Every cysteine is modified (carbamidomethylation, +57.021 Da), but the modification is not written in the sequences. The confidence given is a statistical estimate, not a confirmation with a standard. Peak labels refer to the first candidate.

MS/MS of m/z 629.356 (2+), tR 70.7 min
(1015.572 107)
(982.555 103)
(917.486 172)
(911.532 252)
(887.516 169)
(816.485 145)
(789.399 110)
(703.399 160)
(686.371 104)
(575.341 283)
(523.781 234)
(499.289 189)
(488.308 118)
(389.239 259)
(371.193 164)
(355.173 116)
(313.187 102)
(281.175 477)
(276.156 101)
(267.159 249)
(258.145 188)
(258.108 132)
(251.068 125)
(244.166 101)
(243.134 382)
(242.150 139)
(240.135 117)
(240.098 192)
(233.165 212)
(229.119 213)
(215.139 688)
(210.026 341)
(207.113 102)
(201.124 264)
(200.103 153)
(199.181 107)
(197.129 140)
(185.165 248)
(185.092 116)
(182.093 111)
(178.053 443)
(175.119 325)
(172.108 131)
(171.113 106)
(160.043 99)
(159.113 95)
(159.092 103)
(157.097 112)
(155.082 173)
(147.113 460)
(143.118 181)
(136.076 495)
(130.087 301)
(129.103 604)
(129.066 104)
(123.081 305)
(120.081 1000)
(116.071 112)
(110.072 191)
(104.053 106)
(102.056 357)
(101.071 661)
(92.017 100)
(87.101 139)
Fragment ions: 147.113 y(1) +K, 276.156 y(2) +E, 389.239 y(3) +L, 488.308 y(4) +V, 575.341 y(5) +S, 703.399 y(6) +Q, 816.485 y(7) +L, 887.516 y(8) +A, 1015.572 y(9) +Q, 243.134 b(2) +LE, 371.193 b(3) +Q, 982.555 b(9), 129.103 y(1)-H2O, 130.087 y(1)-NH3, 258.145 y(2)-H2O, 686.371 y(6)-NH3, 499.289 y(9)-H2O^2+, 215.139 a(2), 313.187 int(QAL), 101.071 immonium Q, 102.056 immonium E
Best match: LEQALQSVLEK
Conf.: confident
Mods: none; Chemical formula: C55H96N14O19; Monoisotopic mass: 1256.6976 Da; Intensity explained: 39%; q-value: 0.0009

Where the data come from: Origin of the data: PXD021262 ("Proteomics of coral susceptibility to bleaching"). The sample: organism: Montipora capitata; material: coral tissue and skeletal matrix. Digestion was done with trypsin. Instrument: Q Exactive (fragmentation by HCD).